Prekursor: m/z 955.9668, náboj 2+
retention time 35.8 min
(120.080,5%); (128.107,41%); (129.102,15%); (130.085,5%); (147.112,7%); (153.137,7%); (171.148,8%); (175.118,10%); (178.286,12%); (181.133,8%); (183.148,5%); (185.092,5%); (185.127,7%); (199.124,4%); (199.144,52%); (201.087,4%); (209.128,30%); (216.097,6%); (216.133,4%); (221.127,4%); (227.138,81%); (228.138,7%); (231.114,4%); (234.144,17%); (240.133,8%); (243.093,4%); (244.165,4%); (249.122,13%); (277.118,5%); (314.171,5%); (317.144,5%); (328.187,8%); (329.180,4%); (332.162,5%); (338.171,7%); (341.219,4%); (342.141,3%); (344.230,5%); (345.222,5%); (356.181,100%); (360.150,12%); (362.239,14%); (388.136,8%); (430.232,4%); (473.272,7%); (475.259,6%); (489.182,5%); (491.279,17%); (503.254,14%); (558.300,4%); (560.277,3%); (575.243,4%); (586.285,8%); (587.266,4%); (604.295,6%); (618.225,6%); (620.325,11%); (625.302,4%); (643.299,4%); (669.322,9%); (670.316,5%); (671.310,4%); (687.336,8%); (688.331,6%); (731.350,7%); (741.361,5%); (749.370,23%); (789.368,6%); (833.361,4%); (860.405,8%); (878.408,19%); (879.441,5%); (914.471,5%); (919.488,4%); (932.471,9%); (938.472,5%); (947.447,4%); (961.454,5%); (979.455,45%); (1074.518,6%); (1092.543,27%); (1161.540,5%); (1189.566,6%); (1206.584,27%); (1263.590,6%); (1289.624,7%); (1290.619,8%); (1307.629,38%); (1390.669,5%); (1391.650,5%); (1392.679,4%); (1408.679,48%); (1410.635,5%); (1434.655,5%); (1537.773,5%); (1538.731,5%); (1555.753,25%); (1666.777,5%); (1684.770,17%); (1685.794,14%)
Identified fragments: 356.181 (b3+) | 227.138 (b2+) | 199.144 (a2+) | 1408.679 (y12+) | 979.455 (y8+) | 128.107 (a1+) | 1307.629 (y11+) | 209.128 (b2-H2O+) | 1206.584 (y10+) | 1092.543 (y9+) | 1555.753 (y13+) | 749.370 (y6+) | 878.408 (y7+) | 234.144 (y2+) | 491.279 (y4+) | 129.102 (y1-H2O+) | 362.239 (y3+) | 503.254 (b4+) | 249.122 (int. FT) | 620.325 (y5+) | 932.471 (b8+) | 586.285 (b5-H2O+) | 860.405 (y7-H2O+) | 687.336 (b6-H2O+) | 328.187 (a3+) | 388.136 (int. EEE) | 1290.619 (y11-H2O+ isotope) | 338.171 (b3-H2O+) | 473.272 (y4-H2O+) | 1289.624 (y11-H2O+) | 731.350 (y6-H2O+) | 147.112 (y1+) | 1189.566 (y10-NH3+) | 604.295 (b5+) | 216.097 (int. TN) | 1391.650 (y12-NH3+) | 120.080 (imm. F) | 489.182 (int. TEEE) | 277.118 (int. EF) | 130.085 (y1-NH3+) | 1538.731 (y13-NH3+) | 961.454 (y8-H2O+) | 1390.669 (y12-H2O+) | 1666.777 (y14-H2O+) | 344.230 (y3-H2O+) | 317.144 (int. TTN) | 329.180 (int. TNL) | 430.232 (int. TTNL) | 947.447 (parent-NH3++) | 221.127 (int. FT-CO) | 201.087 (int. AE) | 216.133 (y2-H2O+) | 231.114 (int. FT-H2O)
Likeliest peptide: (ac)-IAEFTTNLTEEEEKSK (fair, 80%); or other (speculative, 20%)
Precursor neutral mass: 1909.919 Da

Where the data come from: The proteins underwent trypsin digestion. Fragmentation was carried out by HCD, with Orbitrap Fusion Lumos as the instrument.